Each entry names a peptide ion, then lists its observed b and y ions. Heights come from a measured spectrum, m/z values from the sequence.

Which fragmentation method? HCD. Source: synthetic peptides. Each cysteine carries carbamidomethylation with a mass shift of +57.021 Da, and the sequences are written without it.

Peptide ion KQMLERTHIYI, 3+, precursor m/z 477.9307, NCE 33
132.10	15	y1
251.15	1	b4^2
257.16	2	b2
295.17	32	y2
388.20	2	b3
444.24	3	b7^2
512.77	100	b8^2
569.31	33	b9^2
650.85	6	b10^2
652.34	2	y10^2
786.43	2	b6
887.48	2	b7
931.50	2	y7
1024.54	14	b8
1044.58	3	y8

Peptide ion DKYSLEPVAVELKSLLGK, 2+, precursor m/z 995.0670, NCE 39
147.11	64	y1
204.13	69	y2
244.13	96	b2
317.22	45	y3
407.19	100	b3
430.30	22	y4
494.22	43	b4
502.26	14	b9^2
517.33	52	y5
607.31	35	b5
645.43	48	y6
736.35	22	b6
758.51	26	y7
887.56	27	y8
1057.66	19	y10
1253.78	35	y12

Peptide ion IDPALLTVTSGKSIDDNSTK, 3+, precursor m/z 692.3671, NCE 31
147.11	15	y1
225.12	2	y4^2
229.12	36	b2
248.16	10	y2
326.17	4	b3
335.19	6	y3
397.21	16	b4
440.21	2	y8^2
449.24	22	y4
504.25	2	y9^2
510.29	11	b5
532.76	7	y10^2
564.26	15	y5
576.28	10	y11^2
626.80	33	y12^2
642.36	3	b13^2
676.34	23	y13^2
679.29	17	y6
726.86	78	y14^2
783.40	84	y15^2
792.37	13	y7
839.95	100	y16^2
875.47	65	y17^2
879.41	40	y8
923.99	79	y18^2
981.50	19	y19^2
1007.50	7	y9
1064.52	17	y10
1151.55	18	y11
1252.60	35	y12
1283.72	2	b13
1351.67	9	y13
1452.72	15	y14
1565.80	4	y15

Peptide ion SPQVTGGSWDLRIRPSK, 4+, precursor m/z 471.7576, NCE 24
147.11	10	y1
185.09	21	b2
290.53	16	y7^3
313.15	10	b3
390.90	3	y9^3
412.22	26	b4
419.91	12	y10^3
435.29	21	y7^2
438.91	15	y11^3
457.92	28	y12^3
491.60	55	y13^3
492.80	13	y8^2
513.27	5	b5
518.61	5	b14^3
524.63	16	y14^3
550.96	5	b15^3
567.31	19	y15^3
579.97	14	b16^3
585.84	26	y9^2
599.66	12	y16^3
627.31	5	b7
629.36	17	y10^2
657.87	34	y11^2
686.38	100	y12^2
736.90	38	y13^2
786.44	6	y14^2

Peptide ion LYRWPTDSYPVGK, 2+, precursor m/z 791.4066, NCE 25
147.11	11	y1
204.13	57	y2
303.20	3	y3
400.26	98	y4
433.26	16	b3
563.32	9	y5
591.78	11	b9^2
619.34	9	b4
640.31	12	b10^2
650.35	53	y6
653.33	5	y11^2
689.84	3	b11^2
718.35	8	b12^2
765.38	5	y7
866.43	3	y8
932.46	58	b7
963.48	12	y9
1019.49	10	b8
1149.56	12	y10
1182.56	100	b9
1378.68	42	b11
1435.70	15	b12

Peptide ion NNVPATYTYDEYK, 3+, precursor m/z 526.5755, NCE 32
147.11	26	y1
229.09	100	b2
310.18	52	y2
328.16	40	b3
359.16	7	y5^2
439.22	16	y3
554.25	43	y4
597.30	2	b6
625.78	2	y10^2
717.31	36	y5
818.36	28	y6
981.42	5	y7
1153.50	2	y9

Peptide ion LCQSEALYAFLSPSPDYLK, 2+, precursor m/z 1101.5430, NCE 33
147.11	8	y1
274.12	30	b2
402.18	13	b3
423.26	10	y3
635.34	66	y5
689.29	10	b6
722.37	12	y6
819.42	100	y7
906.46	92	y8
965.44	7	b8
1019.54	29	y9
1166.61	49	y10
1237.65	63	y11
1400.71	55	y12
1513.79	9	y13

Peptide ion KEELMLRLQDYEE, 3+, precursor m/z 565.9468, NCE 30
148.06	92	y1
258.14	3	b2
277.10	6	y2
316.16	1	b5^2
387.19	3	b3
440.17	1	y3
450.75	5	b7^2
500.27	5	b4
507.29	3	b8^2
571.32	16	b9^2
628.84	100	b10^2
631.31	4	b5
710.37	49	b11^2
744.40	1	b6
774.89	53	b12^2
900.50	2	b7
1013.58	1	b8
1141.64	1	b9
1256.67	1	b10